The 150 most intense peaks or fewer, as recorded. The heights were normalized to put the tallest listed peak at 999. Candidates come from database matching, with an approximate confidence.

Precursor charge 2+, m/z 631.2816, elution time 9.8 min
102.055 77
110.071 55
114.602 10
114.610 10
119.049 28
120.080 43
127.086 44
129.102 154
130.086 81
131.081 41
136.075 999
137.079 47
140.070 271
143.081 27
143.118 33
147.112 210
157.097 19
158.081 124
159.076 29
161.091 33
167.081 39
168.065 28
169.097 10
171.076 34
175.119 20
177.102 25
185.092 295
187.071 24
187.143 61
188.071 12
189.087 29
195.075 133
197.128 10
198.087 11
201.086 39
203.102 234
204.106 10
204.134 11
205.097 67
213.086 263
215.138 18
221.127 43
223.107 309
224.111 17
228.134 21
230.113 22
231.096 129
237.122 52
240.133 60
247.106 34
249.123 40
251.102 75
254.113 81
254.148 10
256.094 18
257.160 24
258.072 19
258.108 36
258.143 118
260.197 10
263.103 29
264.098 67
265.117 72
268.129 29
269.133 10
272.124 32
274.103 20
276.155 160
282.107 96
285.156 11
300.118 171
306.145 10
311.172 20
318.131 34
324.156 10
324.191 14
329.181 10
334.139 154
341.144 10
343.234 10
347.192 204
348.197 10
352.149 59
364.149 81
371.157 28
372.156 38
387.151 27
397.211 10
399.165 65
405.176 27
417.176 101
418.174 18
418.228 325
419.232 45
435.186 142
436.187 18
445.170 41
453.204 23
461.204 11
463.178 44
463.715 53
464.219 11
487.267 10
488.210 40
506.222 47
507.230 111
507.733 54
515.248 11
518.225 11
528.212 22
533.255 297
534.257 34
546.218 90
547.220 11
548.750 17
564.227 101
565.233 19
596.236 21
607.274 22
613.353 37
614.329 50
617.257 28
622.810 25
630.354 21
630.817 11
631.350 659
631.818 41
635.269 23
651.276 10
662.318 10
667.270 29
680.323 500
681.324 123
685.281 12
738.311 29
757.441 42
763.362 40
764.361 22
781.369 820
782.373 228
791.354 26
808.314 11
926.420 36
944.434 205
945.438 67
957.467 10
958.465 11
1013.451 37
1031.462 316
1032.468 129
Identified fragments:
102.055,a1
120.080,imm(F)
129.102,y1-H2O
130.086,y1-NH3
136.075,imm(Y)
137.079,imm(Y) isotope
143.081,internal AA
147.112,y1
159.076,internal DA-CO
161.091,internal TS-CO
171.076,internal TS-H2O
187.071,internal DA
189.087,internal TS
201.086,internal AE
203.102,a2
204.106,a2 isotope
213.086,b2-H2O
221.127,internal TF-CO
223.107,internal SY-CO
224.111,internal SY-CO isotope
231.096,b2
237.122,internal YT-CO
247.106,internal YT-H2O
249.123,internal TF
251.102,internal SY
254.113,internal AAE-H2O
258.108,internal DAA
258.143,y2-H2O
263.103,internal FD
265.117,internal YT
272.124,internal AAE
276.155,y2
300.118,b3-H2O
318.131,b3
329.181,y3-H2O
334.139,internal FDA
347.192,y3
348.197,y3 isotope
352.149,internal TSY
364.149,internal TFD
387.151,internal DAAE
405.176,internal FDAA
418.228,y4
419.232,y4 isotope
435.186,internal TFDA
436.187,internal TFDA isotope
463.178,b4-H2O
463.715,y8-H2O²⁺
464.219,y8-H2O²⁺ isotope
507.230,y9-H2O²⁺
507.733,y9-H2O²⁺ isotope
515.248,y5-H2O
533.255,y5
534.257,y5 isotope
564.227,b5-H2O
565.233,b5-H2O isotope
662.318,y6-H2O
680.323,y6
681.324,y6 isotope
763.362,y7-H2O
764.361,y7-H2O isotope
781.369,y7
782.373,y7 isotope
926.420,y8-H2O
944.434,y8
945.438,y8 isotope
1013.451,y9-H2O
1031.462,y9
1032.468,y9 isotope
Best candidate: ETSYTFDAAEK - 0.99
Modified residues: none | Monoisotopic mass: 1260.5510 Da | Explained intensity: 70% | Bond coverage: 9 of 10 | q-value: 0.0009 | Organism: Dictyostelium discoideum | Precursor neutral mass: 1260.549 Da | Specificity: one end was not made by the enzyme

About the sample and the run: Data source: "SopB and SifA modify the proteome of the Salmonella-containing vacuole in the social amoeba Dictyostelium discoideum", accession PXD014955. The study covers Dictyostelium discoideum and Salmonella enterica subsp. enterica serovar Typhimurium str. 14028S. Sample conditions: fraction: gel slice 7. Enzyme used for proteolysis: trypsin. Instrument: Q Exactive, HCD.